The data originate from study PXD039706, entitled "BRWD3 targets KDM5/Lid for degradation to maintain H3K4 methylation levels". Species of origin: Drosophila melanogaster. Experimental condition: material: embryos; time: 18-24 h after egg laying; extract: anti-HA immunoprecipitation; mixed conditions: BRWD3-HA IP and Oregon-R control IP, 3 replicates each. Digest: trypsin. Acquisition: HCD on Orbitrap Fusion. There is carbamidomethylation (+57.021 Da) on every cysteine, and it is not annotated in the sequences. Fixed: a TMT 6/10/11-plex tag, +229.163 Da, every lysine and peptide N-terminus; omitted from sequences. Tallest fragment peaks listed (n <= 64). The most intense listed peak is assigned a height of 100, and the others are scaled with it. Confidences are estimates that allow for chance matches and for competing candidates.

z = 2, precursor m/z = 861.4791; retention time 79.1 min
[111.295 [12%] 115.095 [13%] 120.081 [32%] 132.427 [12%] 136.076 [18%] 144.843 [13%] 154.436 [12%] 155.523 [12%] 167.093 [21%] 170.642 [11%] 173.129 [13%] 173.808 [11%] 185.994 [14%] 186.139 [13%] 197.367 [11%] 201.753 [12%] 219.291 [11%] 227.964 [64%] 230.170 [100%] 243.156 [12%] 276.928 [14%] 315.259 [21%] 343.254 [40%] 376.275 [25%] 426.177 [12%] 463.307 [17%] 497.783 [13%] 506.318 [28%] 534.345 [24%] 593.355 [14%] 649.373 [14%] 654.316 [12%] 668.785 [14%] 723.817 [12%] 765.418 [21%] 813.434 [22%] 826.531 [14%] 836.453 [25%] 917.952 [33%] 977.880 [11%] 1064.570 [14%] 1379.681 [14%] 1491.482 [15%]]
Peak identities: y1 376.275, y2 463.307, y3 534.345, y4 649.373, b1 343.254, b2 506.318, b3 593.355, b5 813.434, a1 315.259, immonium F 120.081, immonium Y 136.076, intact tag 230.170
ID: IYSYGLFDASK (confidence 0.99)
Elemental formula: C76[13C]8H126N14[15N]2O22 | Theoretical neutral mass: 1720.9442 Da | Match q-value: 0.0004